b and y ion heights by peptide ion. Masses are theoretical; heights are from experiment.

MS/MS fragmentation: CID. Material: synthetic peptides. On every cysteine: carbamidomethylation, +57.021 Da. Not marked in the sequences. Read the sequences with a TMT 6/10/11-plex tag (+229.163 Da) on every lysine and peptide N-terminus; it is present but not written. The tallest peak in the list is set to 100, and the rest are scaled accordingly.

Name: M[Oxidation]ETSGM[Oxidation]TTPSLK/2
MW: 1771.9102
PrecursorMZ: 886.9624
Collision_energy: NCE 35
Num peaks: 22
376.276 32 y(1)
377.206 7 b(1)
489.360 11 y(2)
506.248 18 b(2)
576.392 5 y(3)
607.296 11 b(3)
673.445 100 y(4)
694.328 7 b(4)
698.863 2 y(11)^2+
751.349 5 b(5)
774.492 21 y(5)
875.540 14 y(6)
898.385 5 b(6)
999.432 11 b(7)
1022.575 2 y(7)
1079.597 11 y(8)
1100.480 39 b(8)
1166.629 12 y(9)
1267.677 20 y(10)
1284.565 4 b(10)
1396.719 14 y(11)
1397.649 18 b(11)

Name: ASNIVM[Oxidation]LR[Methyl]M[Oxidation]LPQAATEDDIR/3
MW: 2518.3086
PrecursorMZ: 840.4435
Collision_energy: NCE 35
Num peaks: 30
288.203 10 y(2)
301.207 4 b(1)
388.239 1 b(2)
403.230 1 y(3)
502.282 4 b(3)
614.812 1 y(11)^2+
615.366 9 b(4)
646.357 4 b(9)^2+
647.299 1 y(5)
702.899 2 b(10)^2+
714.435 9 b(5)
748.347 2 y(6)
751.425 1 b(11)^2+
773.388 7 y(13)^2+
815.455 16 b(12)^2+
819.384 100 y(7)
829.930 4 y(14)^2+
861.470 7 b(6)
890.421 1 y(8)
903.448 1 y(15)^2+
952.982 5 y(16)^2+
974.554 6 b(7)
1001.537 2 b(16)^2+
1018.480 1 y(9)
1059.050 2 b(17)^2+
1066.546 1 y(18)^2+
1110.062 2 y(19)^2+
1115.533 2 y(10)
1116.564 15 b(18)^2+
1173.106 2 b(19)^2+

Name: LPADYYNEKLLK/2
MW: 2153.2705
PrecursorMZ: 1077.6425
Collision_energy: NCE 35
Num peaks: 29
343.254 20 b(1)
376.276 13 y(1)
440.307 2 b(2)
489.360 8 y(2)
511.344 5 b(3)
602.444 11 y(3)
626.371 67 b(4)
683.429 2 y(7)^2+
764.961 80 y(8)^2+
776.924 7 b(9)^2+
789.434 5 b(5)
822.474 8 y(9)^2+
833.466 12 b(10)^2+
890.008 16 b(11)^2+
906.519 100 y(11)^2+
952.498 6 b(6)
959.702 24 y(4)
1066.541 5 b(7)
1088.744 6 y(5)
1195.583 14 b(8)
1202.787 14 y(6)
1365.851 13 y(7)
1528.914 90 y(8)
1552.841 9 b(9)
1643.941 7 y(9)
1665.925 9 b(10)
1714.978 3 y(10)
1779.009 19 b(11)
1812.031 84 y(11)

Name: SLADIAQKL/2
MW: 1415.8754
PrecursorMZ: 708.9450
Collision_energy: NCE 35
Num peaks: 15
317.202 11 b(1)
430.286 14 b(2)
489.360 15 y(2)
501.323 13 b(3)
616.350 100 b(4)
617.418 21 y(3)
643.398 56 b(8)^2+
688.456 34 y(4)
729.434 19 b(5)
800.472 21 b(6)
801.540 81 y(5)
916.567 21 y(6)
928.530 13 b(7)
987.604 22 y(7)
1100.688 13 y(8)

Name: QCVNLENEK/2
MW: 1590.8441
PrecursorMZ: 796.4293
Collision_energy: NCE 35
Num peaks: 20
358.229 47 b(1)
376.276 100 y(1)
431.248 4 y(5)^2+
488.269 3 y(6)^2+
505.318 50 y(2)
518.259 58 b(2)
537.803 6 y(7)^2+
617.328 54 b(3)
617.819 21 y(8)^2+
619.361 100 y(3)
731.371 75 b(4)
748.404 84 y(4)
844.455 51 b(5)
861.488 38 y(5)
973.497 100 b(6)
975.531 92 y(6)
1074.599 55 y(7)
1087.540 38 b(7)
1216.583 85 b(8)
1234.630 93 y(8)

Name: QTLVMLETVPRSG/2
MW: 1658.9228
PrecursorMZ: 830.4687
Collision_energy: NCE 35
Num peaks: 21
358.229 38 b(1)
416.225 38 y(4)
459.276 36 b(2)
515.294 14 y(5)
544.792 14 y(10)^2+
572.361 66 b(3)
616.341 100 y(6)
671.429 90 b(4)
745.384 28 y(7)
749.437 46 b(11)^2+
792.953 40 b(12)^2+
802.469 84 b(5)
858.468 36 y(8)
915.553 48 b(6)
989.508 82 y(9)
1044.596 80 b(7)
1088.577 66 y(10)
1145.644 26 b(8)
1201.661 42 y(11)
1244.712 6 b(9)
1302.709 72 y(12)

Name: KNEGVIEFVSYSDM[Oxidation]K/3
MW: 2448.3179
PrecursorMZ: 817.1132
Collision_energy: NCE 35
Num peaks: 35
376.276 20 y(1)
415.760 6 b(3)^2+
444.271 6 b(4)^2+
488.236 2 y(6)^2+
493.805 16 b(5)^2+
523.311 16 y(2)
537.771 2 y(7)^2+
550.347 22 b(6)^2+
587.428 4 b(1)
611.305 2 y(8)^2+
614.869 61 b(7)^2+
638.338 14 y(3)
675.826 8 y(9)^2+
688.403 55 b(8)^2+
701.471 4 b(2)
725.370 29 y(4)
732.368 4 y(10)^2+
737.937 100 b(9)^2+
781.453 35 b(10)^2+
781.902 25 y(11)^2+
810.413 2 y(12)^2+
862.985 8 b(11)^2+
887.535 4 b(4)
888.433 22 y(5)
906.501 24 b(12)^2+
964.014 33 b(13)^2+
975.465 41 y(6)
986.604 6 b(5)
1037.532 10 b(14)^2+
1074.534 12 y(7)
1099.688 4 b(6)
1221.602 8 y(8)
1228.730 4 b(7)
1350.645 4 y(9)
1474.867 8 b(9)

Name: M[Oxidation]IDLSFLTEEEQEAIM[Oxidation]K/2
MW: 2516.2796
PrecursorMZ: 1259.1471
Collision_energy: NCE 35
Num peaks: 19
605.317 67 b(3)
707.432 33 y(4)
856.934 67 y(12)^2+
952.501 33 b(6)
964.534 33 y(6)
1065.585 67 b(7)
1093.576 67 y(7)
1166.633 33 b(8)
1222.619 67 y(8)
1351.661 33 y(9)
1424.718 33 b(10)
1452.709 100 y(10)
1553.761 33 b(11)
1565.793 67 y(11)
1712.861 33 y(12)
1799.893 67 y(13)
1810.862 67 b(13)
1912.978 100 y(14)
1994.983 67 b(15)

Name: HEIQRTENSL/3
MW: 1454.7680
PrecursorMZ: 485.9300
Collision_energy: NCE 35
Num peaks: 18
219.134 4 y(2)
248.639 3 b(2)^2+
305.182 9 b(3)^2+
333.177 1 y(3)
367.229 5 b(1)
369.211 4 b(4)^2+
447.261 12 b(5)^2+
462.219 2 y(4)
496.272 6 b(2)
497.785 4 b(6)^2+
545.280 1 y(9)^2+
562.307 12 b(7)^2+
563.267 2 y(5)
609.356 2 b(3)
619.328 45 b(8)^2+
662.844 100 b(9)^2+
719.368 3 y(6)
847.427 6 y(7)

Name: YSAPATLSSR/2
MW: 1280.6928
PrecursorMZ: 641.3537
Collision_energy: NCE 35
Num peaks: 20
262.151 3 y(2)
349.183 3 y(3)
366.206 3 y(7)^2+
393.234 40 b(1)
401.725 8 y(8)^2+
445.241 6 y(9)^2+
462.267 8 y(4)
480.266 37 b(2)
551.303 67 b(3)
563.315 4 y(5)
634.352 3 y(6)
648.355 2 b(4)
719.393 23 b(5)
731.405 81 y(7)
802.442 51 y(8)
820.440 37 b(6)
889.474 100 y(9)
933.524 34 b(7)
1020.556 20 b(8)
1107.588 13 b(9)

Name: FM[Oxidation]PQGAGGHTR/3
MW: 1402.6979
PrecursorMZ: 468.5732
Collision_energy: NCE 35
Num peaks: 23
175.119 5 y(1)
207.116 3 y(3)^2+
235.627 3 y(4)^2+
264.138 12 y(5)^2+
276.167 5 y(2)
299.656 11 y(6)^2+
328.167 18 y(7)^2+
377.239 11 b(1)
392.196 4 y(8)^2+
413.226 5 y(3)
440.723 21 y(9)^2+
514.241 1 y(10)^2+
524.274 100 b(2)
527.268 64 y(5)
564.777 7 b(9)^2+
598.306 21 y(6)
615.300 7 b(10)^2+
655.327 79 y(7)
749.385 7 b(4)
783.386 1 y(8)
806.407 8 b(5)
877.444 3 b(6)
880.438 1 y(9)